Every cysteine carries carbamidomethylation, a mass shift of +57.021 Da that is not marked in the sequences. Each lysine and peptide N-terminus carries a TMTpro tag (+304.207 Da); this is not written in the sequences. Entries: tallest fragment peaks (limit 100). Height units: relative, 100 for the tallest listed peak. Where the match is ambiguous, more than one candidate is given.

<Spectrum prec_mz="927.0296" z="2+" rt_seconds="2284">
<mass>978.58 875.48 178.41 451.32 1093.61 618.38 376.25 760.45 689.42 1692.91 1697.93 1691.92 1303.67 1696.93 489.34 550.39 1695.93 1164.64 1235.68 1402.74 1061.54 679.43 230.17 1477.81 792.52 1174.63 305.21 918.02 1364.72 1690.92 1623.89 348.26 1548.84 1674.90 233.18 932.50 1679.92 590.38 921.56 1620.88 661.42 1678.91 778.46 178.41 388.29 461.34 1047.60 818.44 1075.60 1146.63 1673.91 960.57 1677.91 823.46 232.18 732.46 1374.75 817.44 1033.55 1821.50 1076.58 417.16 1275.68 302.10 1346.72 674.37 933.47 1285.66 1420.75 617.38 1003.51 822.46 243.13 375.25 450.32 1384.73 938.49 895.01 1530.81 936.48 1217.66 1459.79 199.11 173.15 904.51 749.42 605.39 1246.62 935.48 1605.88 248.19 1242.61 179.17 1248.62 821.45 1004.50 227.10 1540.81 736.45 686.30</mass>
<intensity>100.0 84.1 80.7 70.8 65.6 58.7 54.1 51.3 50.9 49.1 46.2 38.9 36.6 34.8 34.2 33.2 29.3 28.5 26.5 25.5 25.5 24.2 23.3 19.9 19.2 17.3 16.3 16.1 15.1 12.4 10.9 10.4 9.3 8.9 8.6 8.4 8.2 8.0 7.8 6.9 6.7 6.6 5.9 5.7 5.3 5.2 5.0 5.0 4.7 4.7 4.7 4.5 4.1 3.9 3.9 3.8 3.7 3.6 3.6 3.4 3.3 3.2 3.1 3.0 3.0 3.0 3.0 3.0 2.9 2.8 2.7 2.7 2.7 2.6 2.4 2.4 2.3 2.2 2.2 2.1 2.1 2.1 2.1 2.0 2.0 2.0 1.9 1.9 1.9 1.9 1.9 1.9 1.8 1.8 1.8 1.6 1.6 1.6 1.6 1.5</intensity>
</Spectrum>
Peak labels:
451.32 → y(1)
550.39 → y(2)
679.43 → y(3)
792.52 → y(4)
921.56 → y(5)
978.58 → y(6)
1093.61 → y(7)
1164.64 → y(8)
1235.68 → y(9)
1364.72 → y(10)
1477.81 → y(11)
376.25 → b(1)
489.34 → b(2)
618.38 → b(3)
689.42 → b(4)
760.45 → b(5)
875.48 → b(6)
932.50 → b(7)
1061.54 → b(8)
1174.63 → b(9)
1303.67 → b(10)
1402.74 → b(11)
661.42 → y(3)-H2O
960.57 → y(6)-H2O
1075.60 → y(7)-H2O
1076.58 → y(7)-NH3
1146.63 → y(8)-H2O
1217.66 → y(9)-H2O
1346.72 → y(10)-H2O
1459.79 → y(11)-H2O
1285.66 → b(10)-H2O
1384.73 → b(11)-H2O
348.26 → a(1)
461.34 → a(2)
590.38 → a(3)
732.46 → a(5)
904.51 → a(7)
1033.55 → a(8)
1275.68 → a(10)
1374.75 → a(11)
918.02 → precursor-H2O++
243.13 → int(LE)
302.10 → int(N[Deamidated]GE)
305.21 → cleaved tag
Proposed sequence: ALEAAN[Deamidated]GELEVK
How sure: 99%
PTMs: deamidation on N6
Theoretical neutral mass: 1852.0439 Da
Explained intensity: 67%
Cleavages seen: 11 of 11
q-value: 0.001
Protein's organism: Homo sapiens
Precursor neutral mass: 1852.045 Da
Residues the ladder does not order: none

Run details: In terms of species, the sample is from Homo sapiens. Experimental condition: strain: HCT116; material: cell lysate; extract: soluble fraction after 48-58 °C heat gradient; multiplexed treatments: water control, O-acetyl-ADP-ribose, ADP-ribose, nicotinamide, NAD, AMP (1 mM each). Digestion of the proteins employed trypsin. Precursors were fragmented using HCD; instrument: Orbitrap Fusion Lumos.